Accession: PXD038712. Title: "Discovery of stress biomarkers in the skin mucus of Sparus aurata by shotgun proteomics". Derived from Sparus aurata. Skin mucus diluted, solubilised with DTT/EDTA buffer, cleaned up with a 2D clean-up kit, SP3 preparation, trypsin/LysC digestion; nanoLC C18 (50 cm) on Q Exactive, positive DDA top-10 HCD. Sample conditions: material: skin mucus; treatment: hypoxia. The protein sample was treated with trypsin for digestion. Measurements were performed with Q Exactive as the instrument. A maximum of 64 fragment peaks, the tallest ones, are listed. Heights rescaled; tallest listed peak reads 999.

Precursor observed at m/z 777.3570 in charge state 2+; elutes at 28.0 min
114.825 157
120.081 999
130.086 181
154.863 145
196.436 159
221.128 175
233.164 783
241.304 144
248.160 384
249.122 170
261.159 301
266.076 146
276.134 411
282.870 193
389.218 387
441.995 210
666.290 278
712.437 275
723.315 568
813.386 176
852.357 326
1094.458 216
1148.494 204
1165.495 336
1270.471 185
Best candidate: LFQANQEGSTN(deam)DTK [90%]
Modified residues: deamidation on N11
Elemental formula: C64H100N18O27
Error: -0.7 ppm
Explained intensity: 71%
Backbone bonds with an ion: 7 of 13
Measured neutral mass: 1552.699 Da
Residues the ladder does not order: L1-F2, N5-Q6, S9-D12, T13-K14
Fragment matches:
114.825 157 ?
120.081 999 imm. F
130.086 181 y1-17
154.863 145 ?
196.436 159 ?
221.128 175 ?
233.164 783 a2
241.304 144 ?
248.160 384 y2
249.122 170 ?
261.159 301 b2
266.076 146 ?
276.134 411 int(FQ)
282.870 193 ?
389.218 387 b3
441.995 210 ?
666.290 278 y6
712.437 275 ?
723.315 568 y7
813.386 176 b7-18
852.357 326 y8
1094.458 216 y10
1148.494 204 ?
1165.495 336 y11
1270.471 185 ?